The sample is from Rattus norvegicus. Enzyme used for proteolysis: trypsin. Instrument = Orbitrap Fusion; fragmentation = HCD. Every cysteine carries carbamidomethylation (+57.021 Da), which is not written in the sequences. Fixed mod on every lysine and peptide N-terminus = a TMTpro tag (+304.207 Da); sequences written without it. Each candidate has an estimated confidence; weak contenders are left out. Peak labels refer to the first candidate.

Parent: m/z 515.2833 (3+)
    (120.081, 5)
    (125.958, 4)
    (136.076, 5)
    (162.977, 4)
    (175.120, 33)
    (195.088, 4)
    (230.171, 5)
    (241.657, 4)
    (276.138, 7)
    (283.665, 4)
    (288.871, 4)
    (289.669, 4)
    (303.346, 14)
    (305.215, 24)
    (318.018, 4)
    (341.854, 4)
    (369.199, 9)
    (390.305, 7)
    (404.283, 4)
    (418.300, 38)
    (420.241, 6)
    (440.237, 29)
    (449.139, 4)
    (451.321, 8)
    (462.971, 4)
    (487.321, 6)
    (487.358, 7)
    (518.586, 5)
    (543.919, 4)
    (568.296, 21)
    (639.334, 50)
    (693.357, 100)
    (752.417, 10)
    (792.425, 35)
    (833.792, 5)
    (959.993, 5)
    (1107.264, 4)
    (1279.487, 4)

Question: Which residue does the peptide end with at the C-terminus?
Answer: Arginine, i.e. R.

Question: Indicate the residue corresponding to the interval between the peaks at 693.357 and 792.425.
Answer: Observed 99.068, residue mass 99.068, matched to valine (V).

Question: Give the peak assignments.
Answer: y_1 = 175.12, int(GH) = 195.09, y_5-NH3(2+) = 276.14, tag ion = 305.22, y_3 = 369.20, a_1 = 390.31, b_1 = 418.30, y_4 = 440.24, y_5 = 568.30, y_6 = 639.33, b_3 = 693.36, y_7 = 752.42, b_4 = 792.43

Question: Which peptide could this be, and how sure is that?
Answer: LCDVLAQAGHR, confident